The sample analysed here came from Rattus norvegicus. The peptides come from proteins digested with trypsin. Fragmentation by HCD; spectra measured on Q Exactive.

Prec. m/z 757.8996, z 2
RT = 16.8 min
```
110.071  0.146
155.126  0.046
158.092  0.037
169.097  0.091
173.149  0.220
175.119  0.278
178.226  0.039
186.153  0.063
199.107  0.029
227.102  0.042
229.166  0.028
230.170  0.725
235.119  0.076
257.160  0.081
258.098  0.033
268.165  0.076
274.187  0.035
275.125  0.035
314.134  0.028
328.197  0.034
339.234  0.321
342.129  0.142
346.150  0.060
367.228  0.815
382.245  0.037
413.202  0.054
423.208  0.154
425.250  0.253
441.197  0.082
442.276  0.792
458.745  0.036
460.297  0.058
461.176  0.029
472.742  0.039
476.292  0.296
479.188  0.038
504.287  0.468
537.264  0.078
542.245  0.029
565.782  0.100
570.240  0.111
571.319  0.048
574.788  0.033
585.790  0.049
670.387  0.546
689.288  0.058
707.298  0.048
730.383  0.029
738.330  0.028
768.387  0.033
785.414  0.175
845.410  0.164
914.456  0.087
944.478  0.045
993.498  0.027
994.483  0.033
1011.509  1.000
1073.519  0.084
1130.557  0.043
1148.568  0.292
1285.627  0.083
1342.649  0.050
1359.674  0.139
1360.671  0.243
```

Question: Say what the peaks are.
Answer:
mz,ion
175.119,y1
274.187,y2
442.276,y4
571.319,y5
670.387,y6
785.414,y7
914.456,y8
1011.509,y9
1148.568,y10
574.788,y10 2+
367.228,b1
504.287,b2
730.383,b4
845.410,b5
423.208,b5 2+
944.478,b6
472.742,b6 2+
1073.519,b7
537.264,b7 2+
585.790,b8 2+
158.092,y1-NH3
257.160,y2-NH3
328.197,y3-NH3
425.250,y4-NH3
768.387,y7-NH3
993.498,y9-H2O
994.483,y9-NH3
1130.557,y10-H2O
565.782,y10-H2O 2+
339.234,a1
476.292,a2
169.097,PA internal
199.107,PE-CO internal
227.102,PE internal
235.119,HP internal
268.165,PAV internal
342.129,PED internal
441.197,PEDV internal
479.188,HPED internal
570.240,PEDVE internal
110.071,imm H
230.170,whole tag

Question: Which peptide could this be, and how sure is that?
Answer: (+229.16)-HHPEDVEPAVR (near certain, 99%)

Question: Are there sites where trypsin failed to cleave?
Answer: Missed cleavages: none.

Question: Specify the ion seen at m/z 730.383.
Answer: m/z 730.383, ion b4, the first 4 residues (HHPE), charge 1+.

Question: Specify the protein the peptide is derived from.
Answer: Aldo-keto reductase family 1 member A1 (Akr1a1, P51635), residues 86 to 96.

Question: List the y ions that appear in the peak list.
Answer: y1, y2, y4, y5, y6, y7, y8, y9 and y10.